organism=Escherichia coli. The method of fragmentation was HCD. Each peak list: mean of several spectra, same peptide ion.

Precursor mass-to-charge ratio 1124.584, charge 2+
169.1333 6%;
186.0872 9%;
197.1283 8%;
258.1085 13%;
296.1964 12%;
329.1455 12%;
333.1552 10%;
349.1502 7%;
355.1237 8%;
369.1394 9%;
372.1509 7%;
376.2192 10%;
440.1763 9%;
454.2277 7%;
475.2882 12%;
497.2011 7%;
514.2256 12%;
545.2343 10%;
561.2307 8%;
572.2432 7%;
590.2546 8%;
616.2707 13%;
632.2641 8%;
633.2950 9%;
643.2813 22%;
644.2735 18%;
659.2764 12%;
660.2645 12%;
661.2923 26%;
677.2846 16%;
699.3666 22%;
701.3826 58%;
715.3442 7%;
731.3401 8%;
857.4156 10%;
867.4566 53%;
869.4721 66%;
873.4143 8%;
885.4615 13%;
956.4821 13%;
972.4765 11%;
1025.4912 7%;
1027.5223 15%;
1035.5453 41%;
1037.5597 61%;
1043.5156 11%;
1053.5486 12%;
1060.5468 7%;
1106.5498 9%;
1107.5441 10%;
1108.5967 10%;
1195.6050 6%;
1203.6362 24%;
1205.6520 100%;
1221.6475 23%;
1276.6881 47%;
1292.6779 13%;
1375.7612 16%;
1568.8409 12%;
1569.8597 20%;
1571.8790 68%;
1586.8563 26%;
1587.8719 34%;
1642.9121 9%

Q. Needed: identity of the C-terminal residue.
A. K = lysine.

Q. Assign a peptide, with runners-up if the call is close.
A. FGQG(ox)EAAPVVAPAPAPAPEVQTK (confidence 99%)

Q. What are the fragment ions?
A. 169.1333 [internal PV-CO] | 186.0872 [internal GQ] | 197.1283 [internal PV] | 296.1964 [internal PVV] | 333.1552 [b3] | 376.2192 [y3] | 454.2277 [internal PEVQ] | 475.2882 [y4] | 659.2764 [b7-H2O] | 660.2645 [b7-NH3] | 677.2846 [b7] | 701.3826 [y6] | 869.4721 [y8] | 873.4143 [b9] | 972.4765 [b10] | 1037.5597 [y10] | 1043.5156 [b11] | 1108.5967 [y11] | 1205.6520 [y12] | 1276.6881 [y13] | 1375.7612 [y14] | 1571.8790 [y16] | 1642.9121 [y17]

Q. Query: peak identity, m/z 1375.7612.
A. m/z 1375.7612: y14, the last 14 residues (VAPAPAPAPEVQTK), charge 1+.

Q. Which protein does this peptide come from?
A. Outer membrane protein A (ompA, P0A910), residues 191 to 213.